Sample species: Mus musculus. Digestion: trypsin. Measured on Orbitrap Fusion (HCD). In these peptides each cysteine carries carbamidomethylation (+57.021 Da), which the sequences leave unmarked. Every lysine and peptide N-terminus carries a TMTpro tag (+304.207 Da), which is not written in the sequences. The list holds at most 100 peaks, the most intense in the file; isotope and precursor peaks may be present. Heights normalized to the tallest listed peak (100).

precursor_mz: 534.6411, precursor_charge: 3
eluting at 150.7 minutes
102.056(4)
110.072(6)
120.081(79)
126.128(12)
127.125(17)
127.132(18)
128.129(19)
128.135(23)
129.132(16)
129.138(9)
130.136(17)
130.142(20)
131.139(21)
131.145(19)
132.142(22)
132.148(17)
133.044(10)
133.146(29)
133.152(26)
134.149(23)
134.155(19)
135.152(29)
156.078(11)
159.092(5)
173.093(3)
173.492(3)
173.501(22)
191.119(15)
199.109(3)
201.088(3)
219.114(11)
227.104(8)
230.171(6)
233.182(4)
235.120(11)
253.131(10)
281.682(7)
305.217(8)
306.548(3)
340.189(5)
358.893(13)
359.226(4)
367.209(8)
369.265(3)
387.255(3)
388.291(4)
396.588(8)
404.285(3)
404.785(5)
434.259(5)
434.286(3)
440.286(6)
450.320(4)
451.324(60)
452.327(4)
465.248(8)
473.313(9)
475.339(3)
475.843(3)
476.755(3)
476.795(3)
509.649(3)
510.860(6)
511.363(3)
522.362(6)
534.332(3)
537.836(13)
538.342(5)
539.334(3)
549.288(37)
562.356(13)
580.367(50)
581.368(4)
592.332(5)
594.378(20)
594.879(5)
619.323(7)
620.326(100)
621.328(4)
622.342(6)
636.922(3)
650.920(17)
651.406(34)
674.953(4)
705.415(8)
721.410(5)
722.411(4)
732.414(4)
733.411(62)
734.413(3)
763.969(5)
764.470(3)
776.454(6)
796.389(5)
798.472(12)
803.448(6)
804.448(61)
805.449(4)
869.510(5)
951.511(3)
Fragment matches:
y(1)	451.324
y(2)	580.367
y(3)	651.406
y(4)	798.472
y(5)	869.510
b(1)	434.259
b(2)	549.288
b(3)	620.326
b(4)	733.411
b(5)	804.448
b(6)	951.511
y(2)-H2O	562.356
y(2)-H2O²⁺	281.682
a(3)	592.332
a(4)	705.415
a(5)	776.454
int(AE-CO)	173.093
int(AF-CO)	191.119
int(AE)	201.088
int(AF)	219.114
immonium E	102.056
immonium F	120.081
intact tag	305.217
tag reporter	126.128
tag reporter	127.125
tag reporter	127.132
tag reporter	128.129
tag reporter	128.135
tag reporter	129.132
tag reporter	129.138
tag reporter	130.136
tag reporter	130.142
tag reporter	131.139
tag reporter	131.145
tag reporter	132.142
tag reporter	132.148
tag reporter	133.146
tag reporter	133.152
tag reporter	134.149
tag reporter	134.155
tag reporter	135.152
y(1) 13C	452.327
y(2) 13C	581.368
b(3) 13C	621.328
b(4) 13C	734.413
b(5) 13C	805.449
Sequence: EDAIAFAEK, 0.99
Modified residues: only the fixed ones | Mass error: +3.6 ppm | Cleavages seen: 8 of 8 | Source protein: NADH dehydrogenase [ubiquinone] iron-sulfur protein 4, mitochondrial (Ndufs4, Q9CXZ1) | Stretches of unproven order: none